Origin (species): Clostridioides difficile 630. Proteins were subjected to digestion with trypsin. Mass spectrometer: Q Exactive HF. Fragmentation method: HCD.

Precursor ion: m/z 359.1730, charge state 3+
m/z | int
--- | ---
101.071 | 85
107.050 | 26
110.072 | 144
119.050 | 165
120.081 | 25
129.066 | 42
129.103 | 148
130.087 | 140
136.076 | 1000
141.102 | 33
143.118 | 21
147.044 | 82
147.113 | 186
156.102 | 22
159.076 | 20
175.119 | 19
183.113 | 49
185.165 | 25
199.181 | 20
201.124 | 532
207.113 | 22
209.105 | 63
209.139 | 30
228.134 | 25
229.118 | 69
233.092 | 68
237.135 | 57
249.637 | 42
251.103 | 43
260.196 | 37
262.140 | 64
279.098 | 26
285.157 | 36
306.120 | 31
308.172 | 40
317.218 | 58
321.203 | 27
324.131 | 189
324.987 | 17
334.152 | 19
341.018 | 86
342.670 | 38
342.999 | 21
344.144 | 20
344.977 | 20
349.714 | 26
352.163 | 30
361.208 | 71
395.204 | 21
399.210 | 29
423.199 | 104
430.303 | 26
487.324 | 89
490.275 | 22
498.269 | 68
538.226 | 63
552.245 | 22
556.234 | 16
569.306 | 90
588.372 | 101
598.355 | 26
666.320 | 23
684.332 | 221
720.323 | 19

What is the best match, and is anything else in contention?
YDLDAHVDK, 99%

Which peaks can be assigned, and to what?
y_1 = 147.113 | y_2 = 262.140 | y_3 = 361.208 | y_4 = 498.269 | y_4²⁺ = 249.637 | y_5 = 569.306 | y_5²⁺ = 285.157 | y_6 = 684.332 | y_6²⁺ = 342.670 | y_7²⁺ = 399.210 | b_2 = 279.098 | y_1-H2O = 129.103 | y_1-NH3 = 130.087 | y_6-H2O = 666.320 | y_6-NH3²⁺ = 334.152 | a_2 = 251.103 | int(DL-CO) = 201.124 | int(AH) = 209.105 | int(HV-CO) = 209.139 | int(DL) = 229.118 | int(HV) = 237.135 | int(AHV) = 308.172 | int(DAH) = 324.131 | int(DLD) = 344.144 | int(HVD) = 352.163 | int(DAHV) = 423.199 | imm H = 110.072 | imm Y = 136.076

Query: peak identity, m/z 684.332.
That's y_6 at m/z 684.332, in other words the last 6 residues (DAHVDK), charge 1+.

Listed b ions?
b2.